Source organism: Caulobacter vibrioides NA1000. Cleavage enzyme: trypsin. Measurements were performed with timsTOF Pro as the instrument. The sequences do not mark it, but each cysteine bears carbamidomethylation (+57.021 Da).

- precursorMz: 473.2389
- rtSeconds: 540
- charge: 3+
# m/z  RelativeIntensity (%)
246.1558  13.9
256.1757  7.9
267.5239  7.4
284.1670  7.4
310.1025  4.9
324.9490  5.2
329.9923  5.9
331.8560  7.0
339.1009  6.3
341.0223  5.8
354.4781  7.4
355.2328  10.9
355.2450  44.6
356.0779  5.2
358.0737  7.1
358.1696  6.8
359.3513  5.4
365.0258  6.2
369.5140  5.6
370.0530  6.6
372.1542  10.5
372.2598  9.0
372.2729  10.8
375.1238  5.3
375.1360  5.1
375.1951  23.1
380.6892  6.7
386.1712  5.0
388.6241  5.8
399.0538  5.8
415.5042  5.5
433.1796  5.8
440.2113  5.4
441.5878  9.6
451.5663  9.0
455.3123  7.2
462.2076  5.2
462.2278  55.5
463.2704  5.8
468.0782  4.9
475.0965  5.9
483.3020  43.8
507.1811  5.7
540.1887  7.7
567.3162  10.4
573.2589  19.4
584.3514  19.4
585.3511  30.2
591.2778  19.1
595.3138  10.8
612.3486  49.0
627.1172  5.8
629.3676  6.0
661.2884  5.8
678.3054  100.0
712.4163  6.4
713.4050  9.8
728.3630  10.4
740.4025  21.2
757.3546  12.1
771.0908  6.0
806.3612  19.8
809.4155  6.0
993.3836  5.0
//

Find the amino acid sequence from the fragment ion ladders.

The precursor at m/z 473.2389, charge 3+, has a neutral mass of 1416.695 Da.

In the y series, reading runs from the C-terminus and begins at water plus a proton (19.018):
y2 246.1558: +227.1380 = possibly A + R, or L/I + N, or Q + V
y3 375.1951: +129.0393 = E
y4 462.2278: +87.0327 = S
y5 591.2778: +129.0500 = E
y6 678.3054: +87.0276 = S
y7 806.3612: +128.0558 = Q
Mass difference, last y ion to MH+: 611.34 = unidentified residues

b series, read from the N-terminus, beginning at a proton (1.007):
b2 256.1757: +255.1684 = possibly R + V
b3 355.2450: +99.0693 = V
b4 483.3020: +128.0570 = Q
b5 612.3486: +129.0466 = E
b6 740.4025: +128.0539 = Q

So far the sequence reads (255.1684 Da)VQEQSESE(227.1380 Da), with masses in place of the unread parts.

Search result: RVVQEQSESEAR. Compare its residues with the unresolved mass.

- RV: calculated 255.170, observed 255.1684
- AR: calculated 227.138, observed 227.1380
The whole peptide comes to 1416.696 Da, against 1416.695 measured.

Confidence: confident, 99%
Assigned peaks: y2 = 246.1558 | b2 = 256.1757 | b3 = 355.2450 | y3-NH3 = 358.1696 | y3 = 375.1951 | y4 = 462.2278 | b4 = 483.3020 | y5-H2O = 573.2589 | a5 = 584.3514 | y5 = 591.2778 | b5-NH3 = 595.3138 | b5 = 612.3486 | y6-NH3 = 661.2884 | y6 = 678.3054 | b6 = 740.4025 | y7 = 806.3612 | b7-H2O = 809.4155